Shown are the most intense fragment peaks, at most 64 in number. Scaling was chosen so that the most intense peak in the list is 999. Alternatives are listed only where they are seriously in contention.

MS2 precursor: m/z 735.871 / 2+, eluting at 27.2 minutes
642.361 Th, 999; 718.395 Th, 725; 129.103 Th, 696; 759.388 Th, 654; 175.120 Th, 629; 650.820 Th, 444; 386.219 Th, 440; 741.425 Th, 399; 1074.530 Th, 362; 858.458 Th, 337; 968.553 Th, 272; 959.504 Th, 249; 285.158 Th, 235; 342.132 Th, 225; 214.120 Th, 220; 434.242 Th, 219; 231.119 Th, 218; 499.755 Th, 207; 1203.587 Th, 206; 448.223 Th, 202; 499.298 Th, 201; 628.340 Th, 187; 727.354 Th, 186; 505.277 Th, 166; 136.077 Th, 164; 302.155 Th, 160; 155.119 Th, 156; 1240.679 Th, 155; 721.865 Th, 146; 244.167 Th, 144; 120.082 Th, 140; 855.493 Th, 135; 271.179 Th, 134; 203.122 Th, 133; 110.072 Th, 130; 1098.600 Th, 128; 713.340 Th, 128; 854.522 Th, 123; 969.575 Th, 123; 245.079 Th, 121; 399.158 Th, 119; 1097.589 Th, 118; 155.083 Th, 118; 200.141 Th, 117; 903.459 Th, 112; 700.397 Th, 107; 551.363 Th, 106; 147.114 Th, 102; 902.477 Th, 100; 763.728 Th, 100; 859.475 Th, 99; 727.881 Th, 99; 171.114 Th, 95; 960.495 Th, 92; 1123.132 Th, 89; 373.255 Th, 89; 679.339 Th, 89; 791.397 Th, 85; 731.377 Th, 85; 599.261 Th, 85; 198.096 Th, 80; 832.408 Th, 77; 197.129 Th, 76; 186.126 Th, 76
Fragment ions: 171.114 -> b_2, 175.120 -> y_1, 342.132 -> internal PED, 386.219 -> y_4, 499.298 -> y_5, 628.340 -> y_6, 650.820 -> y_12++, 679.339 -> y_13++, 727.354 -> parent-NH3++, 759.388 -> y_7, 858.458 -> y_8, 959.504 -> y_9, 1074.530 -> y_10, 1203.587 -> y_11
Assignment: IGPEDTVMEIGPGR
Probability correct: 99%
PTMs: none
Chemical formula: C62H103N17O22S
Monoisotopic mass: 1469.7184 Da
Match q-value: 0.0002
Protein match: Ribosomal RNA small subunit methyltransferase A (rsmA, A0A4V0YQU4)
Residues the ladder does not order: G11-G13
Another precursor seems to contribute: VMAAENLVPGDVVR (2+, m/z 735.40): 231.119 -> b_2, 302.155 -> b_3, 373.255 -> y_3, 642.361 -> y_6, 741.425 -> y_7, 968.553 -> y_9

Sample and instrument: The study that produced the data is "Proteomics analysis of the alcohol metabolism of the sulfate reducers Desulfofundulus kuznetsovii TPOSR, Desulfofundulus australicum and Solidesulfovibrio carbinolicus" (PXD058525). Sample conditions: material: cells; genotype: wild type; treatment: electron donor: ethanol; dose: 20 mM; medium: sulfate basal medium with cobalt and vitamin B12; time: mid-exponential phase. Protein cleavage by trypsin. The measurements used Orbitrap Exploris 480 as the mass spectrometer and HCD for fragmentation.